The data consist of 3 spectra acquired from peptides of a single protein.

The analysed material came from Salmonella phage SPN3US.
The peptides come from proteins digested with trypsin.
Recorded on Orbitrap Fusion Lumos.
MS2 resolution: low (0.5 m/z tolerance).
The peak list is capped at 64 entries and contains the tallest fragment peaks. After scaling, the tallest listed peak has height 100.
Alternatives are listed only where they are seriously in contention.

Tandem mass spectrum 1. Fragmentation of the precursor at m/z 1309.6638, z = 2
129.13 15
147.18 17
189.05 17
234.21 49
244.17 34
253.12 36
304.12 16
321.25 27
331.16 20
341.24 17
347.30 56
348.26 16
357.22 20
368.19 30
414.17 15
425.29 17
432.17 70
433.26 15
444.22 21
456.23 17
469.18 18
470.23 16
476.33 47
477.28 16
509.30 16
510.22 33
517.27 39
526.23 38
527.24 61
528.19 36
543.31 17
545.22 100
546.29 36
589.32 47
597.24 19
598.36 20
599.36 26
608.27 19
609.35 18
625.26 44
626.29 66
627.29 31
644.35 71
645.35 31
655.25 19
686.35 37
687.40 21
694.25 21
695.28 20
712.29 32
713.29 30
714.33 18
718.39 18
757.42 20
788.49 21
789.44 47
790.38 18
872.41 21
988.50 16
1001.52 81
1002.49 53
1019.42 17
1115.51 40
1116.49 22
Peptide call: TSDQLVLDFINEKNPDAELELSK (confidence 99%)
Annotation: 147.18 [y1+], 234.21 [y2+], 347.30 [y3+], 476.33 [y4+], 589.32 [y5+], 718.39 [y6+], 789.44 [y7+], 1001.52 [y9+], 1115.51 [y10+], 189.05 [b2+], 304.12 [b3+], 432.17 [b4+], 545.22 [b5+], 644.35 [b6+], 757.42 [b7+], 872.41 [b8+], 1019.42 [b9+], 129.13 [y1-H2O+], 414.17 [b4-H2O+], 527.24 [b5-H2O+], 626.29 [b6-H2O+], 517.27 [a5+], 433.26 [b4+ M+1], 477.28 [y4+ M+1], 546.29 [b5+ M+1], 627.29 [b6-H2O+ M+1], 645.35 [b6+ M+1], 790.38 [y7+ M+1], 1002.49 [y9+ M+1], 1116.49 [y10+ M+1]

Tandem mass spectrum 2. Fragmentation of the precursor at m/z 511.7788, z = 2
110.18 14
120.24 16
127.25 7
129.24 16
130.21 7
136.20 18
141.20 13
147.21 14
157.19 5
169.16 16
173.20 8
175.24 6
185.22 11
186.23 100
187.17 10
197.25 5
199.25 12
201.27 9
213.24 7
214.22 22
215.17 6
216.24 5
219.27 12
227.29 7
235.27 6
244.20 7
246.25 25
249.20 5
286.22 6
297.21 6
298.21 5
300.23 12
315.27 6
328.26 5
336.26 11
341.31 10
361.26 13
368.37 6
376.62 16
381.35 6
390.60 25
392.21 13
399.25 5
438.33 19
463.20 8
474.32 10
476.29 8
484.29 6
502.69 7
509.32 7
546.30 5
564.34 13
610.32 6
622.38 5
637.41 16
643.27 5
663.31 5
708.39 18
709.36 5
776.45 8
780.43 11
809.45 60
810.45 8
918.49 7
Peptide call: NVTAYLDVK (confidence 99%)
Annotation: 147.21 [y1+], 246.25 [y2+], 361.26 [y3+], 474.32 [y4+], 637.41 [y5+], 708.39 [y6+], 809.45 [y7+], 214.22 [b2+], 315.27 [b3+], 129.24 [y1-H2O+], 197.25 [b2-NH3+], 297.21 [b3-H2O+], 368.37 [b4-H2O+], 186.23 [a2+], 136.20 [Y immonium], 709.36 [y6+ M+1], 810.45 [y7+ M+1]

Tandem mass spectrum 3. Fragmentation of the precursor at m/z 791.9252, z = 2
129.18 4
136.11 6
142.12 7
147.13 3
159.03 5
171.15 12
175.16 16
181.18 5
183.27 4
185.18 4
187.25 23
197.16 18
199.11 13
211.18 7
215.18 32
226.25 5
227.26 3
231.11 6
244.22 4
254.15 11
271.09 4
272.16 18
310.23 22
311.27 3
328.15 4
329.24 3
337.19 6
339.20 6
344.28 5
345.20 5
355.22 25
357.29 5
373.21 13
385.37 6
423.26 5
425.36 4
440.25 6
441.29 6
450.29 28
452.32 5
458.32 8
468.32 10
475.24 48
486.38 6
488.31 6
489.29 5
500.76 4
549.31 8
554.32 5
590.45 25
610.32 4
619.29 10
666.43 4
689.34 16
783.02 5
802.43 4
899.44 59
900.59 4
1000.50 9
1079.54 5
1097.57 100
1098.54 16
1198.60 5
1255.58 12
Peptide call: ITLGTPTPIVDGGADR (confidence 99%)
Annotation: 175.16 [y1+], 475.24 [y5+], 590.45 [y6+], 689.34 [y7+], 802.43 [y8+], 899.44 [y9+], 450.29 [y9++], 1000.50 [y10+], 500.76 [y10++], 1097.57 [y11+], 549.31 [y11++], 1198.60 [y12+], 1255.58 [y13+], 215.18 [b2+], 328.15 [b3+], 385.37 [b4+], 486.38 [b5+], 272.16 [y2-H2O+], 1079.54 [y11-H2O+], 619.29 [y13-H2O++], 197.16 [b2-H2O+], 310.23 [b3-H2O+], 468.32 [b5-H2O+], 666.43 [b7-H2O+], 187.25 [a2+], 357.29 [a4+], 458.32 [a5+], 783.02 [p-H2O++], 900.59 [y9+ M+1], 1098.54 [y11+ M+1]

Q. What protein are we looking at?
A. Virion structural protein (SPN3US_0141, G5DEN4).

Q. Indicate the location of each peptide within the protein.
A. TSDQLVLDFINEKNPDAELELSK (7-29), ITLGTPTPIVDGGADR (30-45), NVTAYLDVK (78-86).

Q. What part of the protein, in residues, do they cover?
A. Residues covered: 48; residues in the protein: 303; coverage: 16%.